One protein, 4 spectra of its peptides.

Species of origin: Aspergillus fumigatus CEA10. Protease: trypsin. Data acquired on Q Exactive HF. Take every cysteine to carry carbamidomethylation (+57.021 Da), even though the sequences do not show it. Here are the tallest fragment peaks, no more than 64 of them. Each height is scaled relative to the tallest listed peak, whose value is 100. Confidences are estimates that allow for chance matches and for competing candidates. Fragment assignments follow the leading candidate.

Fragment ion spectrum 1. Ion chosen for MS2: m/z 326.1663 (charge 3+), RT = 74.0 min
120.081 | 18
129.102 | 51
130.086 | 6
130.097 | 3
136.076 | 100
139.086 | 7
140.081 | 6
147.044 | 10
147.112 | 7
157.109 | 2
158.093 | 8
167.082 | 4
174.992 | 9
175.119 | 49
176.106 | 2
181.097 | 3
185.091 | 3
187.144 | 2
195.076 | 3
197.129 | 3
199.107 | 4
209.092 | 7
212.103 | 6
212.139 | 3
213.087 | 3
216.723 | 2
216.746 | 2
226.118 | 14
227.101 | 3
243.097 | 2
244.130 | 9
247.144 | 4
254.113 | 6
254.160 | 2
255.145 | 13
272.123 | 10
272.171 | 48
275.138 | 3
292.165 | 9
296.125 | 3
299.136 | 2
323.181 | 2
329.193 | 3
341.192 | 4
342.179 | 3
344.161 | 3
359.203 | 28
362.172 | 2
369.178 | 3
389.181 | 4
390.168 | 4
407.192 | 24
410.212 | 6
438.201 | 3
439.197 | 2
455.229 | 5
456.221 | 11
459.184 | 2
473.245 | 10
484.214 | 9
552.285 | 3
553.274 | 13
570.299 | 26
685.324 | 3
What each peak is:
* 175.119 = y1+
* 272.171 = y2+
* 359.203 = y3+
* 473.245 = y4+
* 570.299 = y5+
* 685.324 = y6+
* 292.165 = b2+
* 407.192 = b3+
* 157.109 = y1-H2O+
* 158.093 = y1-NH3+
* 254.160 = y2-H2O+
* 255.145 = y2-NH3+
* 341.192 = y3-H2O+
* 342.179 = y3-NH3+
* 456.221 = y4-NH3+
* 552.285 = y5-H2O+
* 553.274 = y5-NH3+
* 275.138 = b2-NH3+
* 389.181 = b3-H2O+
* 390.168 = b3-NH3+
* 344.161 = b6-H2O++
* 167.082 = int SP-H2O
* 185.091 = int SP
* 212.103 = int PN
* 213.087 = int DP
* 244.130 = int KD
* 299.136 = int PNS
* 136.076 = imm Y
Sequences that fit:
1) YKDPNSPR (prob. 0.95)

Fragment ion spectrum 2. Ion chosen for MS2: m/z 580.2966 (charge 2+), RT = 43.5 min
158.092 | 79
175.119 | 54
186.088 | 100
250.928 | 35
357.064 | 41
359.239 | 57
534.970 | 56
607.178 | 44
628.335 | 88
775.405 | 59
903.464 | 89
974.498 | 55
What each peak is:
* 175.119 = y1+
* 359.239 = y3+
* 628.335 = y6+
* 775.405 = y7+
* 903.464 = y9+
* 974.498 = y10+
* 186.088 = b2+
* 158.092 = a2+
Sequences that fit:
1) NAAGAFGPDLAR (prob. 0.99)

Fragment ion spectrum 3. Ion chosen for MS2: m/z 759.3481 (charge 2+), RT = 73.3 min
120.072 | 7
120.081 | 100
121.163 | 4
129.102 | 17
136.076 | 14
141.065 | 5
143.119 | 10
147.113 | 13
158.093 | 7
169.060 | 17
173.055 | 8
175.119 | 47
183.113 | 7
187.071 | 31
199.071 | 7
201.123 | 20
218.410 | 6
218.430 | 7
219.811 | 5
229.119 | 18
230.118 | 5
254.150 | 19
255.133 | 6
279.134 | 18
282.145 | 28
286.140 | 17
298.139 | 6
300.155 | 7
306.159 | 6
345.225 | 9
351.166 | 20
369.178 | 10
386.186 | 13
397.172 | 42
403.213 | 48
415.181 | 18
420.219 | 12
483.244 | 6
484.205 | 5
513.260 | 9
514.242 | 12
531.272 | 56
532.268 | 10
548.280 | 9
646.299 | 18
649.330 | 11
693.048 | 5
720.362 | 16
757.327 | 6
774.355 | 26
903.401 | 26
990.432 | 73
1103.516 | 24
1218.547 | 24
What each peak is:
* 175.119 = y1+
* 306.159 = y2+
* 403.213 = y3+
* 531.272 = y4+
* 646.299 = y5+
* 774.355 = y6+
* 903.401 = y7+
* 990.432 = y8+
* 1103.516 = y9+
* 1218.547 = y10+
* 187.071 = b2+
* 300.155 = b3+
* 415.181 = b4+
* 158.093 = y1-NH3+
* 386.186 = y3-NH3+
* 513.260 = y4-H2O+
* 514.242 = y4-NH3+
* 757.327 = y6-NH3+
* 169.060 = b2-H2O+
* 282.145 = b3-H2O+
* 397.172 = b4-H2O+
* 183.113 = int LS-H2O
* 201.123 = int LS
* 229.119 = int LD
* 286.140 = int GLD
Sequences that fit:
1) EGLDLSEQDQPMR (prob. 0.99)

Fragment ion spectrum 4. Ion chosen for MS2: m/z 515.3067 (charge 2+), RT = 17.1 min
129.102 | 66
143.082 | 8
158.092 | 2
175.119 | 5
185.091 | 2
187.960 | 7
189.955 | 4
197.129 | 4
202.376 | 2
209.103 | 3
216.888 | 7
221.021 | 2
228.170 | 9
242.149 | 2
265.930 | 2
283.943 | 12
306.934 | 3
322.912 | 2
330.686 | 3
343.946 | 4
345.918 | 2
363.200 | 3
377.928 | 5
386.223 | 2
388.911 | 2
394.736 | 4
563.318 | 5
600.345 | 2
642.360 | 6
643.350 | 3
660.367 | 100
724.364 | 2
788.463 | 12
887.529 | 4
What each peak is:
* 175.119 = y1+
* 363.200 = y3+
* 563.318 = y5+
* 660.367 = y6+
* 330.686 = y6++
* 788.463 = y7+
* 394.736 = y7++
* 887.529 = y8+
* 143.082 = b2+
* 242.149 = b3+
* 158.092 = y1-NH3+
* 642.360 = y6-H2O+
* 643.350 = y6-NH3+
* 386.223 = y7-NH3++
* 185.091 = int PS
* 228.170 = int VK
Sequences that fit:
1) AAVKPSLSTR (prob. 0.99)

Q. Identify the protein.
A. Eisosome core component (PIL1, A0A229XT98).

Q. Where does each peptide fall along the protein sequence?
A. NAAGAFGPDLAR (46-57), YKDPNSPR (159-166), AAVKPSLSTR (267-276), EGLDLSEQDQPMR (290-302).

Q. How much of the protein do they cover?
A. The protein has 345 residues and they cover 43 of them (12%).